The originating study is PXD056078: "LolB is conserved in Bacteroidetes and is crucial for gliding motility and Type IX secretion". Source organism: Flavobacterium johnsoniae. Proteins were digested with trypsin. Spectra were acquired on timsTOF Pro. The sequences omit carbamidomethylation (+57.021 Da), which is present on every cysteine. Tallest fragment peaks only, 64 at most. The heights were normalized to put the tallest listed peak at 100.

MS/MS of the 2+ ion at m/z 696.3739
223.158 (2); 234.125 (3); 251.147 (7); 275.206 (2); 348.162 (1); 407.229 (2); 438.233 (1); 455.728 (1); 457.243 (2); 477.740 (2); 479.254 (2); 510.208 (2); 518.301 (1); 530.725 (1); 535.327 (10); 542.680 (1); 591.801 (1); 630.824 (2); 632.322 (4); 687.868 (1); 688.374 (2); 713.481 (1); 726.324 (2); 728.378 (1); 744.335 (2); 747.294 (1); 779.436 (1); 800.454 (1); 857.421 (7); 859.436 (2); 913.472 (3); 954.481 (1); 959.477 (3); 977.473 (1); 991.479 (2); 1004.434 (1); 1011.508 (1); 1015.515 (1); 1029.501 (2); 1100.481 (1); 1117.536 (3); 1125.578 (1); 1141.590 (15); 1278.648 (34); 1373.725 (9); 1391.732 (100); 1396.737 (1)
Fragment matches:
| m/z | ion |
|---|---|
| 275.21 | y2 |
| 535.33 | y4 |
| 913.47 | y7 |
| 457.24 | y7(2+) |
| 1141.59 | y9 |
| 1278.65 | y10 |
| 251.15 | b2 |
| 479.25 | b4 |
| 857.42 | b7 |
| 954.48 | b8 |
| 477.74 | b8(2+) |
| 1117.54 | b9 |
| 518.30 | y4-NH3 |
| 630.82 | y10-H2O(2+) |
| 223.16 | a2 |
| 687.87 | parent-NH3(2+) |
| 1391.73 | parent |
Possible identities:
  IHLDNTYPYKK: very high
Modifications: none | Matched intensity: 78% | Bonds covered: 6 of 10 | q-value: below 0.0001 | Protein's organism: Flavobacterium johnsoniae | Observed mass: 1390.733 Da